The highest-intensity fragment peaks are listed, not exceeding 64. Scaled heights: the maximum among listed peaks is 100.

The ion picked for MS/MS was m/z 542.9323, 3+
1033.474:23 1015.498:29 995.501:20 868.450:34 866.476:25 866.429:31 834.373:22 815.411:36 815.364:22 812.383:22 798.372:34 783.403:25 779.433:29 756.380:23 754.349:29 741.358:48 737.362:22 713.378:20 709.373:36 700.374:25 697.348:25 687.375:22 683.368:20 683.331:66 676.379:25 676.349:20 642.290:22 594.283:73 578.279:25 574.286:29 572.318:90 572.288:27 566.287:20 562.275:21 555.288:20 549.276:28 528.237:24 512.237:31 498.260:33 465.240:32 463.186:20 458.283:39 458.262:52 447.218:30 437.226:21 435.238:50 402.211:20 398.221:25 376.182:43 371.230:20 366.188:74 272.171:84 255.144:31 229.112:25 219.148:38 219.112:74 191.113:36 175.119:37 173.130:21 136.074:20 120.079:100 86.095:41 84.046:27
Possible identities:
1. FAFVEFADQNSVPR (near certain)
Calculated mass: 1625.7838 Da | Error: -5.4 ppm | Explained intensity: 38% | Cleavages seen: 9 of 13 | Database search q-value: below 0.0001 | Protein match: Splicing regulatory glutamine/lysine-rich protein 1 (SREK1, Q8WXA9) | Position in protein: 108-121 | Order not fixed by the main ion series: F1-A2, V4-E5, N10-V12
Annotation:
- 175.119: y1+
- 272.171: y2+
- 572.318: y5+
- 700.374: y6+
- 815.411: y7+
- 219.112: b2+
- 366.188: b3+
- 594.283: b5+
- 741.358: b6+
- 812.383: b7+
- 255.144: y2-NH3+
- 555.288: y5-NH3+
- 798.372: y7-NH3+
- 1015.498: y9-H2O+
- 84.046: Imm-E-H2O
- 120.079: Imm-F

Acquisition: Taxon: Homo sapiens. Sample conditions: material: induced pluripotent stem cells; strain: 32R1-P32. Protease used: trypsin. MS/MS acquired on TripleTOF 5600.